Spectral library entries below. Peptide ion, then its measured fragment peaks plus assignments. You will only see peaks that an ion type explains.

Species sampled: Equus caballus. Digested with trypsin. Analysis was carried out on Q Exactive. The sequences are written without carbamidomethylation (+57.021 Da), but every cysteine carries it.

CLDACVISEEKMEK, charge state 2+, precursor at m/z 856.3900
-----
pico 246.127 intens. 100 (a2)
pico 389.149 intens. 50 (b3)
pico 133.043 intens. 30 (a1)
pico 274.122 intens. 23 (b2)
pico 993.493 intens. 19 (y8)
pico 880.408 intens. 18 (y7)
pico 535.291 intens. 12 (y4)
pico 407.196 intens. 11 (y3)
pico 347.102 intens. 10 (internal DAC)
pico 147.113 intens. 10 (y1)
pico 258.145 intens. 10 (y2-18)
pico 460.185 intens. 10 (b4)
pico 664.333 intens. 10 (y5)
pico 1438.654 intens. 9 (y12)
pico 1092.562 intens. 8 (y9)
pico 1252.587 intens. 7 (y10)
pico 130.086 intens. 6 (y1-17)
pico 260.107 intens. 6 (internal CV)
pico 276.155 intens. 5 (y2)
pico 1323.623 intens. 5 (y11)
pico 459.206 intens. 5 (internal ISEE)
pico 346.124 intens. 4 (internal SEE)
pico 474.220 intens. 4 (internal SEEK)
pico 232.075 intens. 4 (internal AC)
-----
Match confidence: secure, 99%